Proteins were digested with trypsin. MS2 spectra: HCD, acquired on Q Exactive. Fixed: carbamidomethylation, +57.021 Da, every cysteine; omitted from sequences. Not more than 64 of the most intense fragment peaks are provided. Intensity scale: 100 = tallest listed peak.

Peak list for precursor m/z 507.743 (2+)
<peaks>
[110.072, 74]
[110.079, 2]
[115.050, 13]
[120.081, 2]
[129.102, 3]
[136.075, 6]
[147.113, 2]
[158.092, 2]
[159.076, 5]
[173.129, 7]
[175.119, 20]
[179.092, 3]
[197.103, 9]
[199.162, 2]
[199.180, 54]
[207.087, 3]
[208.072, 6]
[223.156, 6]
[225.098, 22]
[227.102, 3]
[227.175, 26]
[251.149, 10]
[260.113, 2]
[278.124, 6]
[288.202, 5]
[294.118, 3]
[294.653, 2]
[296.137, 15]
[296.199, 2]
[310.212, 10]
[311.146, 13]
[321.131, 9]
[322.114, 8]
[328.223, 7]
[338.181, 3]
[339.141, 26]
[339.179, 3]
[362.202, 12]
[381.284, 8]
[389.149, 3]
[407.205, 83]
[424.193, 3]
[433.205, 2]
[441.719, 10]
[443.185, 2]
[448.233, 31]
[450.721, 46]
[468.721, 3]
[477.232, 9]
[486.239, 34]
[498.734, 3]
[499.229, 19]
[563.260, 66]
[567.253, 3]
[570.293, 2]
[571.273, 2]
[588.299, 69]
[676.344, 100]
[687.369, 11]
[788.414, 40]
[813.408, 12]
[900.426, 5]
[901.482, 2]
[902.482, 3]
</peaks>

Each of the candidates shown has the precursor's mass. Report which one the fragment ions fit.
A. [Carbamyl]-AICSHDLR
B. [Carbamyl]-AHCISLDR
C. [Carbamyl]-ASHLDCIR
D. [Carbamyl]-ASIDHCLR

Selected: C, [Carbamyl]-ASHLDCIR.

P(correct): 85%
Peak annotations:
y5	676.344
y6++	407.205
immonium H	110.072
y4	563.260
y7++	450.721
y3	448.233
b3	339.141
internal SH	225.098
y1	175.119
p-NH3++	499.229
b1	115.050
a3	311.146
y6	813.408
y7-H2O++	441.719
internal HL	251.149
b3-H2O	321.131
internal SH-CO	197.103
internal HL-CO	223.156
y7	900.426
y2	288.202
p-H2O++	498.734
internal SH-H2O	207.087
internal LDC	389.149
internal SHL	338.181
b5	567.253
y1-NH3	158.092